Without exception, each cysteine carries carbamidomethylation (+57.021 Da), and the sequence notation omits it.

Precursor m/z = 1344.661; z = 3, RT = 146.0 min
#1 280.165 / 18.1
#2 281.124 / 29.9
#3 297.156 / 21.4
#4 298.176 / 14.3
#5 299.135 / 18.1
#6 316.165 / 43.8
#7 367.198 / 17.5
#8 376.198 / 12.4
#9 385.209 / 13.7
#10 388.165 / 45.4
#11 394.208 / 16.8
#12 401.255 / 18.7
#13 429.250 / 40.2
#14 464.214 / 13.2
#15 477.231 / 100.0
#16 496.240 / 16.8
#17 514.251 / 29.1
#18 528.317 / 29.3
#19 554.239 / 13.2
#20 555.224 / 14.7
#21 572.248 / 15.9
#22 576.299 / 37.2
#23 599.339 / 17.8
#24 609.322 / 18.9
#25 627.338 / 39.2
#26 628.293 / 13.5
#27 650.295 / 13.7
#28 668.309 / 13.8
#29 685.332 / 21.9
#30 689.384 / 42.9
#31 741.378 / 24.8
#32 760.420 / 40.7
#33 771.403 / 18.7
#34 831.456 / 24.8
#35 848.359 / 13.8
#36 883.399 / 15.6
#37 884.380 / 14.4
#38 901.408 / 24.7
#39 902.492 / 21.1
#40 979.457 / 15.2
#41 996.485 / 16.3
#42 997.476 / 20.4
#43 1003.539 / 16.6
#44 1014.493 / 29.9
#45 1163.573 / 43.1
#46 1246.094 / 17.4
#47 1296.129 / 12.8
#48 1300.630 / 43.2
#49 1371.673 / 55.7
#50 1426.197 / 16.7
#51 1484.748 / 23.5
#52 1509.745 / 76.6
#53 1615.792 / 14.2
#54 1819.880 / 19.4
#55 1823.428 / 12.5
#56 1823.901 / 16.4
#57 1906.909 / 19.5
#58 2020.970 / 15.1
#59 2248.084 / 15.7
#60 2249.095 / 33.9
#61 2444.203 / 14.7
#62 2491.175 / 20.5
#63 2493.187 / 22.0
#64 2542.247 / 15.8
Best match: LCNPSLSELPAFLVNEGGLNSGFMIAHCTAAALVSENK (near certain, 99%)
Modified residues: only the fixed ones | Molecular formula: C175H279N47O56S3 | Theoretical neutral mass: 4030.9591 Da | Cleavages seen: 22 of 37 | Species: Dicentrarchus labrax | Measured neutral mass: 4030.961 Da
Annotated peaks:
y4: 477.23
y5 +V: 576.30
y6 +L: 689.38
y7 +A: 760.42
y8 +A: 831.46
y9 +A: 902.49
y10 +T: 1003.54
y11 +C: 1163.57
y12 +H: 1300.63
y13 +A: 1371.67
y14 +I: 1484.75
y15 +M: 1615.79
y17 +GF: 1819.88
y18 +S: 1906.91
y19 +N: 2020.97
y22 +GGL: 2248.08
y24 +NE: 2491.18
y24 2+: 1246.09
y29 2+: 1509.75
b3 +LCN: 388.17
b5 +PS: 572.25
b6 +L: 685.33
b8 +SE: 901.41
b9 +L: 1014.49
b5-H2O: 554.24
b5-NH3: 555.22
b6-NH3: 668.31
b8-H2O: 883.40
b8-NH3: 884.38
b9-H2O: 996.49
b17-H2O: 1823.90
b27-H2O 2+: 1426.20
internal PSL-H2O: 280.17
internal NPS-H2O: 281.12
internal PSL: 298.18
internal NPS: 299.14
internal PAF: 316.17
internal PSLS: 385.21
internal LPAF: 429.25
internal PSLSE: 514.25
internal PAFLV: 528.32
internal PSLSEL: 627.34
y22 isotope: 2249.10

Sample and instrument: Source species: Dicentrarchus labrax. Sample conditions: material: liver; time: 85 days of feeding. Digestion was done with trypsin. These spectra were measured on Q Exactive.